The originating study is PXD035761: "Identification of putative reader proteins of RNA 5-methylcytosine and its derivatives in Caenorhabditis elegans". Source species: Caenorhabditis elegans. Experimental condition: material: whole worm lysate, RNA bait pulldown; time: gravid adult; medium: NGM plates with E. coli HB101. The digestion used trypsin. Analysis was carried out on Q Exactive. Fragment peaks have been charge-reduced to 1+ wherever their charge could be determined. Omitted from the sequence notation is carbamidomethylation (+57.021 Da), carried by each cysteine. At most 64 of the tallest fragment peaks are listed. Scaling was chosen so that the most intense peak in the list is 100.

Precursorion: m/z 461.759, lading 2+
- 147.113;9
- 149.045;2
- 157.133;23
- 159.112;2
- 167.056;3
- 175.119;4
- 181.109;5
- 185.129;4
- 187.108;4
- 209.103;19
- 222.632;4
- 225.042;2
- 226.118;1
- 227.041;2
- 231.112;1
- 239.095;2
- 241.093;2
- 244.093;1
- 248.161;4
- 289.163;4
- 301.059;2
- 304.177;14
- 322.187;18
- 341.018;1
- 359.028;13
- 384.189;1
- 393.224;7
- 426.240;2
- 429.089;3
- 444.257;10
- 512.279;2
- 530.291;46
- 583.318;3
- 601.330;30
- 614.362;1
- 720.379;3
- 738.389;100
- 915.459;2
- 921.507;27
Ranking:
1. AIHAPQGTK: very high
PTMs: none | Elemental formula: C40H67N13O12 | Matched intensity: 76% | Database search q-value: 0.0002
Peak labels:
- 147.113;9 y1
- 149.045;2 ?
- 157.133;23 a2
- 159.112;2 ?
- 167.056;3 ?
- 175.119;4 ?
- 181.109;5 int(HA-CO)
- 185.129;4 b2
- 187.108;4 ?
- 209.103;19 int(HA)
- 222.632;4 ?
- 225.042;2 ?
- 226.118;1 int(PQ)
- 227.041;2 ?
- 231.112;1 ?
- 239.095;2 ?
- 241.093;2 ?
- 244.093;1 ?
- 248.161;4 y2
- 289.163;4 ?
- 301.059;2 ?
- 304.177;14 b3-H2O
- 322.187;18 b3
- 341.018;1 ?
- 359.028;13 ?
- 384.189;1 int(PQGT)
- 393.224;7 b4
- 426.240;2 y8^2
- 429.089;3 ?
- 444.257;10 ?
- 512.279;2 y5-H2O
- 530.291;46 y5
- 583.318;3 y6-H2O
- 601.330;30 y6
- 614.362;1 ?
- 720.379;3 y7-H2O
- 738.389;100 y7
- 915.459;2 ?
- 921.507;27 ?